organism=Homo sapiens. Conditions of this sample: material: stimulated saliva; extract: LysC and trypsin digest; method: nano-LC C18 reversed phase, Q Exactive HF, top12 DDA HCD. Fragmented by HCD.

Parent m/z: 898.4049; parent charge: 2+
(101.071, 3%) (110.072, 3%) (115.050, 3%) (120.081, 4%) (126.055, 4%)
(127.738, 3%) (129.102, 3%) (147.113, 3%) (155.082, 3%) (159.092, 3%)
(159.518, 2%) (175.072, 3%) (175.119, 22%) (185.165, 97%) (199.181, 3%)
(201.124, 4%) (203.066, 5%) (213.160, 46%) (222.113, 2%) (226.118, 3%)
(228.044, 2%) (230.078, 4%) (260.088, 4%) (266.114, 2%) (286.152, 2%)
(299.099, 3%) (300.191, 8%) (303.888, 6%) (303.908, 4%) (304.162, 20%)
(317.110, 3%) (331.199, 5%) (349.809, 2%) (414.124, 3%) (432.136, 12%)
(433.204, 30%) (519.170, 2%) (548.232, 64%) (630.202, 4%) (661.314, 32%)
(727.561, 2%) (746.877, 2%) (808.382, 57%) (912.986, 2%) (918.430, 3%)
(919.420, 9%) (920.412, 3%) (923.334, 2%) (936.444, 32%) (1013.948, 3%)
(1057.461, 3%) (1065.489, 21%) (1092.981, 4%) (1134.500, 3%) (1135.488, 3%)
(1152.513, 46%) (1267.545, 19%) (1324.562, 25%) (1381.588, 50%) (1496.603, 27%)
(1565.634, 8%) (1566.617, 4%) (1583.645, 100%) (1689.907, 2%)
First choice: VISDGGDSEQFIDEER
ID confidence: 80%
Not ruled out: VISDGGDSEQFLDEER (15%)
What each peak is (top candidate): 1583.645 is y14, 185.165 is a2, 548.232 is y4, 808.382 is y6, 1381.588 is y12, 213.160 is b2, 1152.513 is y9, 661.314 is y5, 936.444 is y7, 433.204 is y3, 1496.603 is y13, 1324.562 is y11, 175.119 is y1, 1065.489 is y8, 304.162 is y2, 1267.545 is y10, 919.420 is y7-NH3, 1565.634 is y14-H2O, 300.191 is b3, 203.066 is internal SD, 260.088 is internal SDG, 120.081 is imm. F, 230.078 is internal DGG, 1566.617 is y14-NH3, 201.124 is internal IS, 1135.488 is b11, 918.430 is y7-H2O, 1134.500 is y9-H2O, 115.050 is internal GG, 317.110 is internal SDGG, 175.072 is internal SD-CO, 101.071 is imm. Q, 286.152 is y2-H2O